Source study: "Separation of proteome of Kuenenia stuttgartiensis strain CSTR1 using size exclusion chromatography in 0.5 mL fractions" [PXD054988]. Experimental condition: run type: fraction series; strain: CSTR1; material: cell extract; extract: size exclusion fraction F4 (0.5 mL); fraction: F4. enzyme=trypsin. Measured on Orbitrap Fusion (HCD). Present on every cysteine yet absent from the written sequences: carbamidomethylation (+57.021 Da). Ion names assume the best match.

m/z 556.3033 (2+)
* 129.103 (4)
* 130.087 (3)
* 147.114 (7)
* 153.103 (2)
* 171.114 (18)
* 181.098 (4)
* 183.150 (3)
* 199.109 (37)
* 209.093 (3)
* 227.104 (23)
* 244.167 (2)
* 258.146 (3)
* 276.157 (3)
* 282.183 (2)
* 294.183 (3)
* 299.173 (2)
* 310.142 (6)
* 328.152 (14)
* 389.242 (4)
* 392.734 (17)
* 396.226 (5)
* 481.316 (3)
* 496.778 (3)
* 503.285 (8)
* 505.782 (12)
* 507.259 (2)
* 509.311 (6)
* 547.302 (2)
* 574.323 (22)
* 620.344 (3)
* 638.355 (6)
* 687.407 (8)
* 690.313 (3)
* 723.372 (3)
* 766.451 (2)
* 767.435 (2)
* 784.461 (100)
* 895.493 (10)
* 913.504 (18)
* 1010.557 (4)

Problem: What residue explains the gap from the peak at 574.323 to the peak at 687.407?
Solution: Subtraction gives 113.084, which matches the residue mass of leucine or isoleucine (L/I) (113.084).

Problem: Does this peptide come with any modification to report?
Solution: No.

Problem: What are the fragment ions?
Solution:
147.11 → y1+ +K
276.16 → y2+ +E
389.24 → y3+ +L
503.29 → y4+ +N
574.32 → y5+ +A
687.41 → y6+ +I
784.46 → y7+ +P
392.73 → y7++
913.50 → y8+ +E
1010.56 → y9+ +P
505.78 → y9++
199.11 → b2+ +TP
328.15 → b3+ +E
723.37 → b7+
129.10 → y1-H2O+
130.09 → y1-NH3+
258.15 → y2-H2O+
766.45 → y7-H2O+
767.44 → y7-NH3+
895.49 → y8-H2O+
496.78 → y9-H2O++
181.10 → b2-H2O+
310.14 → b3-H2O+
171.11 → a2+
547.30 → parent-H2O++
209.09 → int PE-H2O
227.10 → int PE
282.18 → int PIA
299.17 → int IAN
396.23 → int PIAN
509.31 → int PIANL
638.36 → int PIANLE

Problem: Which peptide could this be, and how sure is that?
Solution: TPEPIANLEK
Assignment confidence: confident

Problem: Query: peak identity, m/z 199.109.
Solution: The peak at m/z 199.109 is the ion b2+, which here means the first 2 residues (TP), charge 1+.

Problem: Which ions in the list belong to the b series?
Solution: b2, b3 and b7.